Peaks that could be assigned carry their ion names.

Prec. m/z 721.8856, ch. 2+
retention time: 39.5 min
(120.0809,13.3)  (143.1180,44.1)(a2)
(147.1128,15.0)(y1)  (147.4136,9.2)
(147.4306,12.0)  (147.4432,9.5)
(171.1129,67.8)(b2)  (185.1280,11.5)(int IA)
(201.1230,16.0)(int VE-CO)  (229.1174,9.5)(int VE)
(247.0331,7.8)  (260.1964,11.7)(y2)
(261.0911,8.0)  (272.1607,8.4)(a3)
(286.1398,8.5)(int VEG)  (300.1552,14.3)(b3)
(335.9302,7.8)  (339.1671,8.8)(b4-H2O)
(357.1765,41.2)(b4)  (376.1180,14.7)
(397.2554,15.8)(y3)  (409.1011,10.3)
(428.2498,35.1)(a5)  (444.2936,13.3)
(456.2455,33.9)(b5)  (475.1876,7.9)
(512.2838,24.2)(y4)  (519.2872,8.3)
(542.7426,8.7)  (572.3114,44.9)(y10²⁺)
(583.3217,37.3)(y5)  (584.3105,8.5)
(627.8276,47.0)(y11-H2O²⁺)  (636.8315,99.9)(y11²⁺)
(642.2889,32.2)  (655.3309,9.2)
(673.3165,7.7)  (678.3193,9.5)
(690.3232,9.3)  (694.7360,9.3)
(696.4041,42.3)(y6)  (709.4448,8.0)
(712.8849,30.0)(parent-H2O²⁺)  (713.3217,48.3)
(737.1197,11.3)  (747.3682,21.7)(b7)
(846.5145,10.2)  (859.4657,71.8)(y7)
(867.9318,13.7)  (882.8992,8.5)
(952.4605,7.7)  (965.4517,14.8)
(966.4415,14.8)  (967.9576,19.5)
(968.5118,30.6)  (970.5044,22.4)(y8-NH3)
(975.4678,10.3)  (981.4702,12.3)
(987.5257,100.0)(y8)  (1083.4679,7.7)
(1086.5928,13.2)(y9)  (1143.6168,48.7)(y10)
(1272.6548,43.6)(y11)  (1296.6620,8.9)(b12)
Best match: AVEGVQYIADHLK [0.99]
Modifications: none
Share of listed intensity explained: 70%

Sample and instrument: Sample details: run type: standard. Fragmentation was done with HCD. These are synthetic peptides, not a digest.